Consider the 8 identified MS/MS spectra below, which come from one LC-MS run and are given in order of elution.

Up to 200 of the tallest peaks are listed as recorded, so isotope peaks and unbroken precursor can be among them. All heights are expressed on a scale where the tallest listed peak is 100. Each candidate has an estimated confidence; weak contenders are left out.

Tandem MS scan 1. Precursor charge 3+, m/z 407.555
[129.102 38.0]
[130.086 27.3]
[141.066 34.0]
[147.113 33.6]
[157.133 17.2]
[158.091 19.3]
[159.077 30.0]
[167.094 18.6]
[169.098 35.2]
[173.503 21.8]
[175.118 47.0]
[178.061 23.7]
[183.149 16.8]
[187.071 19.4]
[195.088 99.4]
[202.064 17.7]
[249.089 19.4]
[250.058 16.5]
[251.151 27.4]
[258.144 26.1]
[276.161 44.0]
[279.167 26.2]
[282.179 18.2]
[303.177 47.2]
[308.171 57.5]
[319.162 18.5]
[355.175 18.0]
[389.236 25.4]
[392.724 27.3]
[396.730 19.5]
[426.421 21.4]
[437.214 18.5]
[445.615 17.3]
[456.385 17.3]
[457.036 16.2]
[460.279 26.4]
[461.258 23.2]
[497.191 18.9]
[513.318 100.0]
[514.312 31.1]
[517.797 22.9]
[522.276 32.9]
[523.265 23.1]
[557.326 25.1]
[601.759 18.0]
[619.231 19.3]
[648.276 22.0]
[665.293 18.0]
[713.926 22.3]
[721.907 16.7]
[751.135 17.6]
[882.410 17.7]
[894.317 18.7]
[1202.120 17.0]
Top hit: GELHRDPLGAR [very strong]
Elemental formula: C51H85N19O16; Monoisotopic mass: 1219.6422 Da; Protein: IQ motif and SEC7 domain-containing protein 2 (Iqsec2, Q5DU25); Residues: 70-80
Peak annotations:
513.318  y5
303.177  y3
175.118  y1
522.276  int(LHRD)
159.077  a2
392.724  y7++
461.258  y8++
517.797  y9++
187.071  b2
158.091  y1-NH3
437.214  b4

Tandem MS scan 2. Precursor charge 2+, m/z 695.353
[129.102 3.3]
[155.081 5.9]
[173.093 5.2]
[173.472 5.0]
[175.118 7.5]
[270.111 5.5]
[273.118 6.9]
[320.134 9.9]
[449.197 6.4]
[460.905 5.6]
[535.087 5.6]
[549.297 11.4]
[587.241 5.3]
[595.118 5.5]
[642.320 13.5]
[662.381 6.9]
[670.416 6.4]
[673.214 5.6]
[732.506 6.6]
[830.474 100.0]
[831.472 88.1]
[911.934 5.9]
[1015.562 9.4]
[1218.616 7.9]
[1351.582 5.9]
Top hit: ATDSGQPALSTSVR [strong]
Elemental formula: C56H96N18O23; Monoisotopic mass: 1388.6896 Da; Protein: Protocadherin Fat 2 (Fat2, Q5F226); Residues: 1318-1331
Peak annotations:
830.474  y8
831.472  y8 13C
549.297  y5
1015.562  y10
175.118  y1
273.118  int(SGQ)
662.381  y6
155.081  b2-H2O
270.111  b3-H2O
173.093  b2

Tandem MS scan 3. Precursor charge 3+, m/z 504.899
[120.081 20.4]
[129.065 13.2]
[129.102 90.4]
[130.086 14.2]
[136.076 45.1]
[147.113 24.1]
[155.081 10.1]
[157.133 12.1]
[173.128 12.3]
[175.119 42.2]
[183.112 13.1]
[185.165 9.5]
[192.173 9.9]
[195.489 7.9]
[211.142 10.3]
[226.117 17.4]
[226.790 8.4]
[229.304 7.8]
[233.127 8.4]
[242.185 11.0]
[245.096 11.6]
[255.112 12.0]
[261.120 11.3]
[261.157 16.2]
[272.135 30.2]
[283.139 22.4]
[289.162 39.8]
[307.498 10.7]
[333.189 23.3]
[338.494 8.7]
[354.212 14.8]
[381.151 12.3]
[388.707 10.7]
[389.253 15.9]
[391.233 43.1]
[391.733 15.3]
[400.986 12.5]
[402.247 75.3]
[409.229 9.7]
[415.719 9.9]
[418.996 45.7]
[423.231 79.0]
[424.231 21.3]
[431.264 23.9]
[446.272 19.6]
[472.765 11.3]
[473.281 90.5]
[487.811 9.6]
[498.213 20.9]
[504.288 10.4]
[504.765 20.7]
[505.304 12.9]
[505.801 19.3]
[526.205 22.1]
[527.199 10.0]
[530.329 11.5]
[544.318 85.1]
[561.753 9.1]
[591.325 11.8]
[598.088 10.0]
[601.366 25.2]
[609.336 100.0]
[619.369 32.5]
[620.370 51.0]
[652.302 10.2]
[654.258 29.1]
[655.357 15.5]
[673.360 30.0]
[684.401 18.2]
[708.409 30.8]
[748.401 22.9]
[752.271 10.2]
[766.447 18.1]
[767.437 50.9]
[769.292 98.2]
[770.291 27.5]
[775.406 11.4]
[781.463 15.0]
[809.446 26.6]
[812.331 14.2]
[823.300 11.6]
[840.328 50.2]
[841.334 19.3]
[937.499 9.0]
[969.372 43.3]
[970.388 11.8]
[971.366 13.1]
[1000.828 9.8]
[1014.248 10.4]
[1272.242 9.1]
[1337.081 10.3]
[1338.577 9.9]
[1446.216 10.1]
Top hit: (-17.03)-QNYHQDAEAAINR [very strong]
Elemental formula: C63H93N21O23; Monoisotopic mass: 1511.6753 Da; Protein: Ferritin heavy chain (Fth1, P09528); Residues: 11-23
Peak annotations:
769.292  b6
473.281  y4
544.318  y5
402.247  y3
840.328  b7
136.076  Imm-Y
969.372  b8
175.119  y1
289.162  y2
272.135  y2-NH3
673.360  y6
654.258  b5
770.291  b6 13C
526.205  b4
498.213  a4
841.334  b7 13C
655.357  y6-H2O
812.331  a7
381.151  int(HQD)
823.300  b7-NH3
752.271  b6-NH3
1338.577  b12
Apparently also in the isolation window: YPM(+15.99)AVGLNK (2+, m/z 504.76): y1 147.113, y2 261.157, y4 431.264, y5 530.329, y6 601.366, y7 748.401

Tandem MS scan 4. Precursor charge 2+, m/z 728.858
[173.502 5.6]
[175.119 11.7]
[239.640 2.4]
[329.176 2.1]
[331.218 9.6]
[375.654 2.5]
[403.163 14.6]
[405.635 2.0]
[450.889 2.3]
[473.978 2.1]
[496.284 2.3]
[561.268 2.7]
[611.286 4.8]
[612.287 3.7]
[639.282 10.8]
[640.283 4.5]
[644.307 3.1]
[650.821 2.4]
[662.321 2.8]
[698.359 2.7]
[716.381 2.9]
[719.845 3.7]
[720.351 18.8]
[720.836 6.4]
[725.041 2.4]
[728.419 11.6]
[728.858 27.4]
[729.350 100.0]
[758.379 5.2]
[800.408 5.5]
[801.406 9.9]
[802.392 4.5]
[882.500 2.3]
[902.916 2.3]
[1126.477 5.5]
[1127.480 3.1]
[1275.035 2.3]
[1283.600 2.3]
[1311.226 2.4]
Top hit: (-17.03)-QYQVHPAFGDRR [strong]
Elemental formula: C65H93N21O18; Monoisotopic mass: 1455.7007 Da; Protein: Proline dehydrogenase 1, mitochondrial (Prodh, Q9WU79); Residues: 179-190
Peak annotations:
728.858  prec++
720.351  prec-NH3++
403.163  b3
175.119  y1
639.282  b5
801.406  y7-NH3
331.218  y2
1126.477  b10
800.408  y7-H2O
640.283  b5 13C
719.845  prec-H2O++
644.307  int(PAFGDR)
1127.480  b10 13C

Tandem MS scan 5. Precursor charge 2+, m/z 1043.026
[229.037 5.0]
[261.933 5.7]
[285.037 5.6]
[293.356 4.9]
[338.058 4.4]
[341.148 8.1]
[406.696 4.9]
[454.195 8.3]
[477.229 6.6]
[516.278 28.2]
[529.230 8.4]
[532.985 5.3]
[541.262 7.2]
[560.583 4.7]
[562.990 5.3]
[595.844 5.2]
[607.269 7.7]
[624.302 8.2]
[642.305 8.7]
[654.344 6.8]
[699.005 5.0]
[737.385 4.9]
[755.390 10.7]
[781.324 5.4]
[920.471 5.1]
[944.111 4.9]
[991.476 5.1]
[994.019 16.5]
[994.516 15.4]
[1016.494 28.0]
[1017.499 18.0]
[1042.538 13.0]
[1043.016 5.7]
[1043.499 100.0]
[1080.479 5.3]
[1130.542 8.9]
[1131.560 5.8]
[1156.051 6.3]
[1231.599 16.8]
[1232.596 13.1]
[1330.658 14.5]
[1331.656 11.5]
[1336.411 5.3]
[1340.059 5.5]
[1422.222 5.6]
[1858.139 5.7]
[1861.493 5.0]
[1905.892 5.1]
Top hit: TPENSLIVTNPSSTQPNSAK [strong]
Elemental formula: C87H145N25O34; Monoisotopic mass: 2084.0386 Da; Protein: Voltage-dependent P/Q-type calcium channel subunit alpha-1A (Cacna1a, P97445); Residues: 1092-1111
Peak annotations:
516.278  y5
1016.494  y10
1017.499  y10 13C
1231.599  y12
1330.658  y13
1232.596  y12 13C
1331.656  y13 13C
755.390  b7
1130.542  y11
642.305  b6
529.230  b5
624.302  b6-H2O
541.262  int(PENSL)
654.344  int(PENSLI)
737.385  b7-H2O

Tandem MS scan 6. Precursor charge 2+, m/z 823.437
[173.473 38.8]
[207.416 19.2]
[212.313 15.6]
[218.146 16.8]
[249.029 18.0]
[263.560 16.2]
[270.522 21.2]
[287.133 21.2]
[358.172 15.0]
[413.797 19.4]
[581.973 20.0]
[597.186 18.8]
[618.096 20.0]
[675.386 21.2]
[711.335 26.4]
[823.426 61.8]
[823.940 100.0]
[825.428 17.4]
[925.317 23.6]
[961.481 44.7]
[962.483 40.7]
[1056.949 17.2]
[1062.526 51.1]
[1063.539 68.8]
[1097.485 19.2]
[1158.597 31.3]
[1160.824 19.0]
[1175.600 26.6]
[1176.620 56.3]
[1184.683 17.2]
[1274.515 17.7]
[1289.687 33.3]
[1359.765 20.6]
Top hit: TGQALLTHLYQSSAR [strong]
Elemental formula: C71H116N22O23; Monoisotopic mass: 1644.8584 Da; Protein: ELAV-like protein 3 (Elavl3, Q60900); Residues: 210-224
Peak annotations:
823.426  prec++
1062.526  y9
961.481  y8
962.483  y8 13C
1158.597  y10-NH3
1175.600  y10
711.335  y6
287.133  b3
358.172  b4

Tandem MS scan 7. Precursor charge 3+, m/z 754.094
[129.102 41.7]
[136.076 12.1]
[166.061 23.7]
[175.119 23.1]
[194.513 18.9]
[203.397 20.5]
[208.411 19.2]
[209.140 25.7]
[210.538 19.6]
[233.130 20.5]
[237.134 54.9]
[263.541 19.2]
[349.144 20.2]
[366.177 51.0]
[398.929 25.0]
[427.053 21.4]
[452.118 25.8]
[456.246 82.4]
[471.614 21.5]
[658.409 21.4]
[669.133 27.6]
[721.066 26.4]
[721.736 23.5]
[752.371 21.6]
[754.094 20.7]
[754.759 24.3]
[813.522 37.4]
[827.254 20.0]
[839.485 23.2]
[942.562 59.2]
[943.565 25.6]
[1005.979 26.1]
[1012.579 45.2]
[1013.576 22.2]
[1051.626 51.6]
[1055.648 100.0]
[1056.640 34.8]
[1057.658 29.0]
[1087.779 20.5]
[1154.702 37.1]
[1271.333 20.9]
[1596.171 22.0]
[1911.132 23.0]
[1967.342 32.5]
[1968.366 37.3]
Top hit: VHELEQQNKVLEAELLVLR [strong]
Elemental formula: C100H170N28O31; Monoisotopic mass: 2259.2587 Da; Protein: Neurofilament light polypeptide (Nefl, P08551); Residues: 108-126
Peak annotations:
1055.648  y9
942.562  y8
237.134  b2
366.177  b3
1012.579  y17++
813.522  y7
1154.702  y10
721.066  y18+++
209.140  a2
943.565  y8 13C
175.119  y1
754.094  prec+++

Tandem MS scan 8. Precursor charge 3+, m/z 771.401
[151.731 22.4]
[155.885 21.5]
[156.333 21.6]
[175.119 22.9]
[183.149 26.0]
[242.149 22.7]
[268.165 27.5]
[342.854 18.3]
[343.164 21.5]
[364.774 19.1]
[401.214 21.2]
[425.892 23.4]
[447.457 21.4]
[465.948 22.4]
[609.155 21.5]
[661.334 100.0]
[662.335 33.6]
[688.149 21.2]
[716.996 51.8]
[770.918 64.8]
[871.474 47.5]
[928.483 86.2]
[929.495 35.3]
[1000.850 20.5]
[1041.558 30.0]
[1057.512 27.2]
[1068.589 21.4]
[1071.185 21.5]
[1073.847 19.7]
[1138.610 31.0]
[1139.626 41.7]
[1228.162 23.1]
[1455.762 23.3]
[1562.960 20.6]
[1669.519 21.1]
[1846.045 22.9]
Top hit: LGAGAAGLYDPSTPLGPLPYPER [strong]
Elemental formula: C106H162N26O32; Monoisotopic mass: 2311.1848 Da; Protein: SH3 and multiple ankyrin repeat domains protein 3 (Shank3, Q4ACU6); Residues: 862-884
Peak annotations:
661.334  y5
928.483  y8
871.474  y7
662.335  y5 13C
1138.610  y10
1041.558  y9
268.165  int(PLG)
175.119  y1
242.149  b3
401.214  y3

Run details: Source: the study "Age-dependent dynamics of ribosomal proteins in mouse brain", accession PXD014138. In terms of species, the sample is from Mus musculus. Sample conditions: strain: CD-1 IGS. The sample was digested using trypsin. The experiment used Orbitrap Fusion as its mass spectrometer.